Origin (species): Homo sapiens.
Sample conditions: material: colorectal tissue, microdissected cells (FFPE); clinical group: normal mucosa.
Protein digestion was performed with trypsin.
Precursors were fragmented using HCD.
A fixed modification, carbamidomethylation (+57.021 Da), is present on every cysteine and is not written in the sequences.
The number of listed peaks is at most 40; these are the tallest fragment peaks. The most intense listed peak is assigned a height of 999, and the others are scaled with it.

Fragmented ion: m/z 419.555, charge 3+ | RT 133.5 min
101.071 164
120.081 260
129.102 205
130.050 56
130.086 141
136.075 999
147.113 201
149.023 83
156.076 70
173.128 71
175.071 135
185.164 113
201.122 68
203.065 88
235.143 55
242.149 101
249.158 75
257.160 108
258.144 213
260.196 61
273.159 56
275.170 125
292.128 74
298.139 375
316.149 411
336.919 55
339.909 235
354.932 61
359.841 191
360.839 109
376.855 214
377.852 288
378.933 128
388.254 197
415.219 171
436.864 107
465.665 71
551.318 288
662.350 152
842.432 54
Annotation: 147.113 [y1 +K], 275.170 [y2 +Q], 388.254 [y3 +L], 551.318 [y4 +Y], 842.432 [y6 +YQ], 203.065 [b2 +DS], 316.149 [b3 +L], 415.219 [b4 +V], 129.102 [y1-H2O], 130.086 [y1-NH3], 257.160 [y2-H2O], 258.144 [y2-NH3], 662.350 [y5-NH3], 298.139 [b3-H2O], 175.071 [a2], 173.128 [int SL-CO], 201.122 [int SL], 242.149 [int LQ], 292.128 [int YQ], 101.071 [immonium Q], 136.075 [immonium Y]
Candidates:
1. DSLVYQYLQK, very high
Modified residues: none; Molecular formula: C58H89N13O18; Source protein: NHL repeat-containing protein 2 (NHLRC2, Q8NBF2); Location: 35-44; Species: Homo sapiens; Neutral mass: 1255.643 Da